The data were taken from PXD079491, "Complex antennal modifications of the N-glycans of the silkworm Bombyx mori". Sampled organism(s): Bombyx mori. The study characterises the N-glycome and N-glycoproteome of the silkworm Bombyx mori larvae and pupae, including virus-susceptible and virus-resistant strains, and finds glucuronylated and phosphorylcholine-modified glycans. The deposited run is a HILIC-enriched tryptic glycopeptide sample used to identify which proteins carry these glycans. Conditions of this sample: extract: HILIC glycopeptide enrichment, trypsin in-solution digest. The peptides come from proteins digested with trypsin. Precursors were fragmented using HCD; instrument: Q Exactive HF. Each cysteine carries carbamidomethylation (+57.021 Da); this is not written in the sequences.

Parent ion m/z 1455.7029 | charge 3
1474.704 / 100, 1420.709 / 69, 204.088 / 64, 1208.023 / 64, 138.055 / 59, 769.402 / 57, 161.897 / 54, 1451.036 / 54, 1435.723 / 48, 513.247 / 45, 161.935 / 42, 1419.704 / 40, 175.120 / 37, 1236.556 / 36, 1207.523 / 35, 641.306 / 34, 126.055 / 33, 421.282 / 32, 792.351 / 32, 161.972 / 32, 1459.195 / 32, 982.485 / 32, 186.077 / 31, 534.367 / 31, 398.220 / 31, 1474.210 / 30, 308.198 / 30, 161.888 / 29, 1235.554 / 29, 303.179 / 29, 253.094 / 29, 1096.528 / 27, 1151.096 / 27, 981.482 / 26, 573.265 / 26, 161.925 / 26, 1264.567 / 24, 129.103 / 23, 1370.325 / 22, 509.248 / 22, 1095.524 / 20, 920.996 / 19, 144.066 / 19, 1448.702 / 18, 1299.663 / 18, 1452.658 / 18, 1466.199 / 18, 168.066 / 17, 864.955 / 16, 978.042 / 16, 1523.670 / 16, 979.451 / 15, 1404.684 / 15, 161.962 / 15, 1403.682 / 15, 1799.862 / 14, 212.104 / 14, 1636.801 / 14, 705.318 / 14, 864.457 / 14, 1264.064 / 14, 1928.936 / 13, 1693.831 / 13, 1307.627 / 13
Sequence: LFHDQKPDNPNLPPLLLPEYDKEEATDEQSVSGSEEQR
Confidence in the match: 0.90
Formula: C189H290N50O69
Monoisotopic mass: 4364.0721 Da
Precursor mass error: +3.4 ppm
Explained intensity: 35%
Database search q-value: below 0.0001
Residues whose order the peaks leave open: L1-H3, P7-D8, P10-L12, P13-D27, E28-V31, G33-E36
What each peak is: b12 isotope 1420.71; b6 769.40; b4 513.25; b12 1419.70; y1 175.12; y11 isotope 1236.56; b5 641.31; internal-LPPL 421.28; y7 792.35; b8 isotope 982.49; internal-PPLLL 534.37; b3 398.22; internal-LPP 308.20; y11 1235.55; y2 303.18; b9 isotope 1096.53; b8 981.48; internal-HDQK 509.25; b9 1095.52; y6 705.32